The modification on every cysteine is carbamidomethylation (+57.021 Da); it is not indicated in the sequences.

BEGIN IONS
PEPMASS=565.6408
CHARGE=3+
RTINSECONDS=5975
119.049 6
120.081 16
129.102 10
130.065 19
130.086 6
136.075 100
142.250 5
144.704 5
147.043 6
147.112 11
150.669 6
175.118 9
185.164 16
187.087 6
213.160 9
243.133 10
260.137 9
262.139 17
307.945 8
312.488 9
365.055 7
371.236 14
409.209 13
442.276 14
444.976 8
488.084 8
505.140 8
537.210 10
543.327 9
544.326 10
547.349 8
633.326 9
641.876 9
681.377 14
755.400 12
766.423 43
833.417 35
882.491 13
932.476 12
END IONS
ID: YGILRDDVLQLFDK
Assignment confidence: 0.99
Intensity explained: 58%; From protein: GTPase-activating protein BEM3 (BEM3, P32873); Position in protein: 659-672; Protein's organism: Saccharomyces cerevisiae; Neutral mass: 1693.901 Da; Order taken from the database: G2-I3, L4-D7, L9-L11
Identified fragments:
m/z 147.11: y(1)
m/z 262.14: y(2)
m/z 409.21: y(3)
m/z 681.38: y(11)++
m/z 766.42: y(13)++
m/z 833.42: b(7)
m/z 932.48: b(8)
m/z 129.10: y(1)-H2O
m/z 130.09: y(1)-NH3
m/z 633.33: y(5)-NH3
m/z 185.16: internal-VL-CO
m/z 213.16: internal-VL
m/z 120.08: imm(F)
m/z 136.08: imm(Y)

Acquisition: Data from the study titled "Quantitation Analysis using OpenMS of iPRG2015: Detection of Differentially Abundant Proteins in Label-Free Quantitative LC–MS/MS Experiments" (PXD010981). This sample is of Saccharomyces cerevisiae origin. Experimental condition: strain: S288c (ATCC 204508); material: tryptic digest of whole cells with spiked-in protein digests; spike-in mixture: sample 1. Digestion was done with trypsin. Data were collected with HCD fragmentation on Q Exactive.